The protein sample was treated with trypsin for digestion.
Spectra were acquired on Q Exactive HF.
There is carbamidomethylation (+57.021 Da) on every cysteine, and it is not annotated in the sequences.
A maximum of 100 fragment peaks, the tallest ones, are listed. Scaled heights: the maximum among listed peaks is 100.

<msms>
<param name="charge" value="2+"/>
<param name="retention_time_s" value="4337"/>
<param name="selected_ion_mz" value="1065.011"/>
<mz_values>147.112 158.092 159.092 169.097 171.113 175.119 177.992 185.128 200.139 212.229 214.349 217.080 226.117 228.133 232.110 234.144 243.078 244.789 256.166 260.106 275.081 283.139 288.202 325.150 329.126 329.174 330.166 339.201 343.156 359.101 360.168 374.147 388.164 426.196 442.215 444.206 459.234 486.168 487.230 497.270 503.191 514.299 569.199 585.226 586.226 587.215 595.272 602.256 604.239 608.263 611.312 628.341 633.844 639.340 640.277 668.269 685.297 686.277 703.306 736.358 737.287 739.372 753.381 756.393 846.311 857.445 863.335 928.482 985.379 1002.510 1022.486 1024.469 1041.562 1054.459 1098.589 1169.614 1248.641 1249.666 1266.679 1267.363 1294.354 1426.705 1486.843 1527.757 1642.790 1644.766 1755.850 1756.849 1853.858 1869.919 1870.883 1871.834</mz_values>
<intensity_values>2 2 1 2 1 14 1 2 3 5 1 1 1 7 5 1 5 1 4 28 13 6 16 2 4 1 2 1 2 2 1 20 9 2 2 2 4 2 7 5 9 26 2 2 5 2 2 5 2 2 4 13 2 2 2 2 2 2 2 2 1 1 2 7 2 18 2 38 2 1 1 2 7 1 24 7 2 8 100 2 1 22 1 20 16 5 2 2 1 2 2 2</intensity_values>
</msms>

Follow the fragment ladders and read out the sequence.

Neutral mass 2128.007 Da (precursor m/z 1065.011, 2+).

y ions, from the C-terminus, starting at water plus a proton (19.018):
y1 175.119: +156.101 = R
y2 288.202: +113.083 = L/I
y4 514.299: +226.097 = a mass that would fit E + P
y5 628.341: +114.042 = N
y6 756.393: +128.052 = Q
y7 857.445: +101.052 = T
y8 928.482: +71.037 = A
y9 1041.562: +113.080 = L/I
y10 1098.589: +57.027 = G
y11 1169.614: +71.025 = A
y12 1266.679: +97.065 = P
y13 1426.705: +160.026 = C(+57.02)
y14 1527.757: +101.052 = T
y15 1642.790: +115.033 = D
y17 1869.919: +227.129 = a mass that would fit A + R, or L/I + N, or Q + V
From the last y ion up to MH+: 259.10 = a mass that would fit C(+57.02) + V, or M + Q

b ions in order from the N-terminus, measured from a proton (1.007):
b2 260.106: +259.099 = a mass that would fit C(+57.02) + V, or M + Q
b3 374.147: +114.041 = N
b4 487.230: +113.083 = L/I
b5 602.256: +115.026 = D
b6 703.306: +101.050 = T
b7 863.335: +160.029 = C(+57.02)

Result: [259.099 Da]NLDTCPAGLATQN[226.097 Da]LR, incomplete where a mass is shown. Any L could be I.

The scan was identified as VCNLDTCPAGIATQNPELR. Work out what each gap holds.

- VC[+57.0215]: calculated 259.099, observed 259.099
- PE: calculated 226.095, observed 226.097
Whole peptide: calculated 2128.004 Da, measured 2128.007.

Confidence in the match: secure
Assigned peaks:
m/z 1266.679: y12
m/z 928.482: y8
m/z 260.106: b2
m/z 514.299: y4
m/z 1098.589: y10
m/z 1426.705: y13
m/z 1527.757: y14
m/z 374.147: b3
m/z 857.445: y7
m/z 1642.790: y15
m/z 288.202: y2
m/z 175.119: y1
m/z 628.341: y5
m/z 275.081: CN internal
m/z 388.164: CNL internal
m/z 503.191: CNLD internal
m/z 1249.666: y12-NH3
m/z 228.133: NL internal
m/z 487.230: b4
m/z 1041.562: y9
m/z 1169.614: y11
m/z 756.393: y6
m/z 497.270: y4-NH3
m/z 602.256: b5
m/z 232.110: a2
m/z 459.234: a4
m/z 329.126: CPA internal
m/z 611.312: y5-NH3
m/z 200.139: NL-CO internal
m/z 863.335: b7
m/z 703.306: b6
m/z 1756.849: y16 M+1
m/z 1869.919: y17
m/z 846.311: b7-NH3
m/z 185.128: IA internal
m/z 633.844: y12++
m/z 686.277: b6-NH3
m/z 585.226: b5-NH3
m/z 169.097: PA internal
m/z 685.297: b6-H2O
m/z 1755.850: y16
m/z 330.166: LDT internal
m/z 444.206: NLDT internal
m/z 158.092: y1-NH3
m/z 217.080: DT internal
m/z 739.372: y6-NH3
m/z 171.113: GI internal
m/z 339.201: PAGI internal
m/z 226.117: PAG internal